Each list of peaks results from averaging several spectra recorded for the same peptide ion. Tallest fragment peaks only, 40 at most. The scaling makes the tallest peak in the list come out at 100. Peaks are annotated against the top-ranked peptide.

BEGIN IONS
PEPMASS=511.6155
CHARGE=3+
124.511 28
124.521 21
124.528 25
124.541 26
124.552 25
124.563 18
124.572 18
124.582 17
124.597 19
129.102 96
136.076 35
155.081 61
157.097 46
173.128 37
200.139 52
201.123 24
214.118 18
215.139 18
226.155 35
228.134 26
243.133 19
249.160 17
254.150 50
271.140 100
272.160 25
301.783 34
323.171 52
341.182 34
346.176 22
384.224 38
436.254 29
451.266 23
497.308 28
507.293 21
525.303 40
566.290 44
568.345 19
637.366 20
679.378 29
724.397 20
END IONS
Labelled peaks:
m/z 451.266: y3+ +YIR
m/z 566.290: y4+ +D
m/z 679.378: y5+ +I
m/z 525.303: y8++ +EQL
m/z 637.366: y10-H2O++
m/z 136.076: imm Y
Sequence: QLIEEQLIDYIR (good)
PTMs: none | Elemental formula: C69H113N17O22 | Theoretical neutral mass: 1531.8246 Da | Bond coverage: 4 of 11 | Protein match: Starvation-sensing protein RspA (rspA, P38104) | Residues: 274-285 | Stretches of unproven order: Q1-E4, E5-L7, Y10-R12

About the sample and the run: The sample analysed here came from Escherichia coli. Fragmentation was done with HCD.